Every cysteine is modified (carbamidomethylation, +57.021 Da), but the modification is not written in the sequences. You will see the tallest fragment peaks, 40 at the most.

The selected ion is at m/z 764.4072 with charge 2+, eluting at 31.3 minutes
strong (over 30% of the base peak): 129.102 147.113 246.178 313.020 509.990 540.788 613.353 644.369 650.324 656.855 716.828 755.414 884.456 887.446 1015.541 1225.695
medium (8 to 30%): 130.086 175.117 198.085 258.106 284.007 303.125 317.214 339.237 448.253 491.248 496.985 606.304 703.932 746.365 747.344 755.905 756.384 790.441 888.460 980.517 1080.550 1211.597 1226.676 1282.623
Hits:
  GSASPIKDQPVMAVK | strong
Modifications: none; Chemical formula: C66H114N18O21S; Theoretical neutral mass: 1526.8127 Da; Precursor mass error: -8.4 ppm; Explained intensity: 64%; Backbone bonds with an ion: 11 of 14; Protein: Fanconi anemia group E protein (FANCE, Q9HB96); Protein's organism: Homo sapiens
Interpreted peaks: 613.353 -> y(11)^2+, 1225.695 -> y(11), 129.102 -> y(1)-H2O, 147.113 -> y(1), 884.456 -> b(9), 540.788 -> b(11)^2+, 246.178 -> y(2), 755.414 -> parent-H2O^2+, 887.446 -> y(8), 1015.541 -> y(9), 644.369 -> y(6), 656.855 -> y(12)^2+, 198.085 -> b(3)-H2O, 1080.550 -> b(11), 317.214 -> y(3), 491.248 -> b(10)^2+, 756.384 -> b(8), 303.125 -> b(4), 1282.623 -> b(13), 130.086 -> y(1)-NH3, 339.237 -> internal PIK, 448.253 -> y(4), 755.905 -> parent-NH3^2+, 1211.597 -> b(12), 606.304 -> b(12)^2+

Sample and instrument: This one is from Homo sapiens. Fragmented using HCD.